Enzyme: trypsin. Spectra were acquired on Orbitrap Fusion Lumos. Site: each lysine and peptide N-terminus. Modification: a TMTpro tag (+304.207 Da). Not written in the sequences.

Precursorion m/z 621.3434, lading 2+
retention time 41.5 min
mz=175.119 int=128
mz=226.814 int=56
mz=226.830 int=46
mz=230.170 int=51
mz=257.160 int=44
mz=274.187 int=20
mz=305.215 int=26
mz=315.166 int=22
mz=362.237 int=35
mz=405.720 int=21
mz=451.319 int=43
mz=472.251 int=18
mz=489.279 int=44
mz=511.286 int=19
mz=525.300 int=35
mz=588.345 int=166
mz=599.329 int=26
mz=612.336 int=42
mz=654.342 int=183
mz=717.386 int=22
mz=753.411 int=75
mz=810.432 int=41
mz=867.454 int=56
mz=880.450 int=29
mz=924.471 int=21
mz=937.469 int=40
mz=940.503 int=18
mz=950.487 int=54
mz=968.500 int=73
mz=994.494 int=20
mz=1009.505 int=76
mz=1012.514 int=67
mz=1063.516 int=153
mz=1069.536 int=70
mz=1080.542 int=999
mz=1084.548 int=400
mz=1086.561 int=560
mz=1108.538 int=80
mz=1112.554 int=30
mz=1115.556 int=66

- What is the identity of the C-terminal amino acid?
  Arginine (R).

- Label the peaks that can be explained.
  175.119 -> y1 +R; 274.187 -> y2 +V; 489.279 -> y5 +GGT; 588.345 -> y6 +V; 717.386 -> y7 +E; 880.450 -> y8 +Y; 362.237 -> b1 +G; 525.300 -> b2 +Y; 654.342 -> b3 +E; 753.411 -> b4 +V; 810.432 -> b5 +G; 867.454 -> b6 +G; 968.500 -> b7 +T; 257.160 -> y2-NH3; 472.251 -> y5-NH3; 950.487 -> b7-H2O; 940.503 -> a7; 612.336 -> precursor-H2O²⁺; 315.166 -> int VGGT; 305.215 -> intact tag

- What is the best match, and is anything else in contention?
    GYEVGGTVR [very strong]